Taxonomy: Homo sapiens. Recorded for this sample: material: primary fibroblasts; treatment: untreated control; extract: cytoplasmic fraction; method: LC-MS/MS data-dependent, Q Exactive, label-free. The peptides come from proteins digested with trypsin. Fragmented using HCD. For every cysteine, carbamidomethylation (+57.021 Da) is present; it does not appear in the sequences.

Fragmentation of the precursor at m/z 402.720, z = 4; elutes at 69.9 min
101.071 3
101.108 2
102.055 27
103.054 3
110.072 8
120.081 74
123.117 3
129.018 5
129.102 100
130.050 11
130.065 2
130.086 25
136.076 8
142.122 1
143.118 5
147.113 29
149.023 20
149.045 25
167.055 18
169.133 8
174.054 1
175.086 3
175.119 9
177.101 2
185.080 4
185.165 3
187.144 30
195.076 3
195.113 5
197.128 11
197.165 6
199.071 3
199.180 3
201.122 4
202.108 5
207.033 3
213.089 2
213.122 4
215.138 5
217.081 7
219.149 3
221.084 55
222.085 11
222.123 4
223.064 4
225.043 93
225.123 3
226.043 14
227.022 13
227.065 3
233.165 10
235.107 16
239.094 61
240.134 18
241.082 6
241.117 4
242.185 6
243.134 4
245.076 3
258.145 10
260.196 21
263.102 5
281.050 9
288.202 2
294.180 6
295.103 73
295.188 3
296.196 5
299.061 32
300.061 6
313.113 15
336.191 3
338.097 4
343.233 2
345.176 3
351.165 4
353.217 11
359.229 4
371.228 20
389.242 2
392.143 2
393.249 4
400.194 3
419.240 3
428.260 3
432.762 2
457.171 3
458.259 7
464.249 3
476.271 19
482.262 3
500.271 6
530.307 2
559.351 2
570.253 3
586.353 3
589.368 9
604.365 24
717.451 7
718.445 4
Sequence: KELEEDFIKSELK, 99%
Share of listed intensity explained: 37% | Cleavages seen: 10 of 12 | Organism: Homo sapiens | Neutral mass: 1606.851 Da | Stretches of unproven order: K1-E2, E5-D6
Assigned peaks: 147.11 y1 | 260.20 y2 | 389.24 y3 | 476.27 y4 | 604.37 y5 | 717.45 y6 | 359.23 y6++ | 432.76 y7++ | 258.15 b2 | 371.23 b3 | 500.27 b4 | 129.10 y1-H2O | 130.09 y1-NH3 | 242.19 y2-H2O | 458.26 y4-H2O | 586.35 y5-H2O | 240.13 b2-H2O | 241.12 b2-NH3 | 353.22 b3-H2O | 482.26 b4-H2O | 101.11 a1 | 343.23 a3 | 345.18 KSE internal | 392.14 EDF internal | 102.06 imm(E) | 120.08 imm(F)